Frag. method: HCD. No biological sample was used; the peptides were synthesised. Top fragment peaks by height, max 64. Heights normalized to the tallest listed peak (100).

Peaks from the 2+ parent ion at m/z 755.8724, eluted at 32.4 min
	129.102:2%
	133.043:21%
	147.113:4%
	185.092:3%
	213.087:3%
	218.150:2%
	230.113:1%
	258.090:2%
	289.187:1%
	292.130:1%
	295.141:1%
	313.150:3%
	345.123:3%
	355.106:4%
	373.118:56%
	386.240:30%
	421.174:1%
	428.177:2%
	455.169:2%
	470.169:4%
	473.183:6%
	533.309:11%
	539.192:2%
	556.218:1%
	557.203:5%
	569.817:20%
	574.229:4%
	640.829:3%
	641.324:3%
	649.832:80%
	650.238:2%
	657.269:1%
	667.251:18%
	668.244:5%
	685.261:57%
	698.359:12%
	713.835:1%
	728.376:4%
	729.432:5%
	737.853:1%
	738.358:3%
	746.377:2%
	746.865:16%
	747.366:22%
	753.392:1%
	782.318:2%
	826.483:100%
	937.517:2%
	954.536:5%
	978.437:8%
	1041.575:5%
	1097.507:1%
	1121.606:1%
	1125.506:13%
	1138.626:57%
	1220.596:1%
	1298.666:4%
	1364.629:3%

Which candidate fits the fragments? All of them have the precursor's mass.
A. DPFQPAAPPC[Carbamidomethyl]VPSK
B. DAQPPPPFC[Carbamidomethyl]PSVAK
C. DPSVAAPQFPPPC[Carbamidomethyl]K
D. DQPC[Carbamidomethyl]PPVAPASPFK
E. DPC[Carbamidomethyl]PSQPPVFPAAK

The peptide is DPC[Carbamidomethyl]PSQPPVFPAAK (E). Series b and y, matched ions: 6 for A, 4 for B, 6 for C, 3 for D and 23 for E.

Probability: 99%
Ion assignments:
y1	147.113
y2	218.150
y3	289.187
y4	386.240
y5	533.309
y7	729.432
y8	826.483
y9	954.536
y10	1041.575
y11	1138.626
y11^2	569.817
y12	1298.666
y12^2	649.832
y13^2	698.359
b2	213.087
b3	373.118
b4	470.169
b5	557.203
b6	685.261
b7	782.318
b9	978.437
b10	1125.506
b13	1364.629
y1-H2O	129.102
y9-NH3	937.517
y11-NH3	1121.606
y12-H2O^2	640.829
y12-NH3^2	641.324
b3-H2O	355.106
b5-H2O	539.192
b6-H2O	667.251
a2	185.092
a3	345.123
a6	657.269
a10	1097.507
parent-H2O^2	746.865
parent-NH3^2	747.366
PC[Carbamidomethyl] internal	258.090
PSQ-H2O internal	295.141
PSQ internal	313.150
C[Carbamidomethyl]PSQ internal	473.183
imm(C(cam))	133.043